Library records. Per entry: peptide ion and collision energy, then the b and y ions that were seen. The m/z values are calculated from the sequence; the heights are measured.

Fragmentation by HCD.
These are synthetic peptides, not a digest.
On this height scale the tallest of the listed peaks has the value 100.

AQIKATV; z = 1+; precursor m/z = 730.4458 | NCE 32
200.103	100	b2+
219.134	2	y2+
290.171	2	y3+
313.187	31	b3+
418.266	37	y4+
441.282	10	b4+
512.319	52	b5+
531.350	16	y5+
613.367	17	b6+

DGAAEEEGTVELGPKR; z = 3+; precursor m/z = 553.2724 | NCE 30
173.056	60	b2+
175.119	7	y1+
244.093	68	b3+
285.690	3	y5++
315.130	16	b4+
350.211	2	y6++
399.745	5	y7++
400.267	4	y3+
444.173	4	b5+
450.269	4	y8++
457.288	26	y4+
478.780	28	y9++
543.301	32	y10++
570.372	20	y5+
607.822	58	y11++
672.344	69	y12++
699.415	26	y6+
707.862	100	y13++
743.381	13	y14++
798.483	15	y7+
899.531	7	y8+
956.552	18	y9+
1085.595	8	y10+
1214.638	3	y11+

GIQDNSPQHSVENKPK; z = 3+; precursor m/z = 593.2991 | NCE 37
147.113	12	y1+
171.113	26	b2+
244.166	100	y2+
299.171	5	b3+
372.261	7	y3+
469.756	14	y8++
486.303	13	y4+
533.786	2	y9++
582.312	37	y10++
615.346	14	y5+
625.828	14	y11++
682.849	14	y12++
714.414	9	y6+
740.363	17	y13++
801.446	24	y7+
804.392	7	y14++
816.392	1	b15++
938.505	22	y8+
1066.564	2	y9+
1163.617	11	y10+

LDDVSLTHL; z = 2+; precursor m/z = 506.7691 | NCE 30
132.102	36	y1+
229.118	71	b2+
269.161	67	y2+
344.145	82	b3+
370.208	45	y3+
483.293	15	y4+
570.325	96	y5+
669.393	39	y6+
784.420	100	y7+
881.436	16	b8+
899.447	90	y8+

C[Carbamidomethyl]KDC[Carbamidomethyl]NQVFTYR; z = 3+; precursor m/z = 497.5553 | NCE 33
175.119	11	y1+
289.133	2	b2+
293.653	3	y4++
338.182	8	y2+
339.620	15	b5++
403.650	11	b6++
404.160	6	b3+
439.230	22	y3+
564.190	7	b4+
586.298	100	y4+
678.233	7	b5+
685.367	26	y5+
806.292	8	b6+
813.425	2	y6+

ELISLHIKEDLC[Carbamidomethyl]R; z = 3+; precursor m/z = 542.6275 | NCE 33
175.119	7	y1+
243.134	9	b2+
335.150	2	y2+
410.703	5	y6++
448.234	16	y3+
467.245	5	y7++
535.774	52	y8++
563.261	10	y4+
592.316	22	y9++
635.832	100	y10++
748.916	6	y12++
820.398	41	y6+
933.482	26	y7+
1070.541	5	y8+